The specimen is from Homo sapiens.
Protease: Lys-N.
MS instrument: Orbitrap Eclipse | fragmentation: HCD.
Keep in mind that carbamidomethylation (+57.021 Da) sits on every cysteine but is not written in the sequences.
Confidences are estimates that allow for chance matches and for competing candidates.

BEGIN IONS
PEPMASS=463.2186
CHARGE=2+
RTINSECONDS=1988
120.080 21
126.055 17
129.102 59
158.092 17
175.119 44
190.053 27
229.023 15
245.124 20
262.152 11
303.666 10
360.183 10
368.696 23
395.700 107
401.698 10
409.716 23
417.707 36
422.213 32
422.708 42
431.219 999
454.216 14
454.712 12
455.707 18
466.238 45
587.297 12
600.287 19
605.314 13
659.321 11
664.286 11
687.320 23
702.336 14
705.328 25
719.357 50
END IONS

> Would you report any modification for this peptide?
Reportable modification: yes; acetylation on the N-terminus and oxidation on M1.

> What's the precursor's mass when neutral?
924.423 Da, where the mass equals 2 times (m/z − 1.00728).

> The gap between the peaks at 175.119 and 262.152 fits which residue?
They sit 87.033 apart, and that matches serine (S) (residue mass 87.032).

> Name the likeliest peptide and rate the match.
1. [Acetyl]-M[Oxidation]NRGFSR: very strong

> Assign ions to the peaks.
{"immonium F": 120.08, "y1-NH3": 158.09, "y1": 175.12, "b1": 190.05, "y2-NH3": 245.12, "y2": 262.15, "y6-NH3(2+)": 360.18, "y6(2+)": 368.70, "p-CH4SO(2+)": 431.22, "p-H2O(2+)": 454.22, "y4": 466.24, "b5-CH4SO": 600.29, "y5-NH3": 605.31, "b5": 664.29, "b6-CH4SO": 687.32, "y6-NH3": 719.36}